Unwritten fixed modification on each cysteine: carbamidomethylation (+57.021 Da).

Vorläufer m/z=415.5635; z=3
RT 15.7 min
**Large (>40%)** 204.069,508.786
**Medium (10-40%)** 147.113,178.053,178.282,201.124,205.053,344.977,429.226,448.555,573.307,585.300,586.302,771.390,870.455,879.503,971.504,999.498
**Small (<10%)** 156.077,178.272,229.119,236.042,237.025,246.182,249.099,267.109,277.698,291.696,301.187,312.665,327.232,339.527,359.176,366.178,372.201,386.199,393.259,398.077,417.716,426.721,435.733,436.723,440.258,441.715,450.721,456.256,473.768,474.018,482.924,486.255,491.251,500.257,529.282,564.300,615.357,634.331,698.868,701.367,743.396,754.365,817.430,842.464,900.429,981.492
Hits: {"VEHQRTTFVK": "very strong, 99%"}
Modifications: none; Elemental formula: C55H89N17O16; Monoisotopic mass: 1243.6673 Da; Precursor mass error: +1.1 ppm; Explained intensity: 36%; Backbone bonds with an ion: 6 of 9; Taxon: Homo sapiens; Observed mass: 1243.669 Da; Order not shown by the fragments: Q4-T7
Fragment assignments:
  508.79 y8^2+
  147.11 y1
  201.12 a2
  573.31 y9^2+
  999.50 b8
  879.50 y7
  971.50 a8
  246.18 y2
  564.30 y9-H2O^2+
  229.12 b2
  339.53 y8^3+
  440.26 y7^2+
  426.72 b7^2+
  491.25 b8-H2O^2+
  500.26 b8^2+
  417.72 b7-H2O^2+
  981.49 b8-H2O
  366.18 b3

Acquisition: The study's record names Homo sapiens and Mus musculus. Digestion: trypsin. Setup: Orbitrap Fusion Lumos, HCD.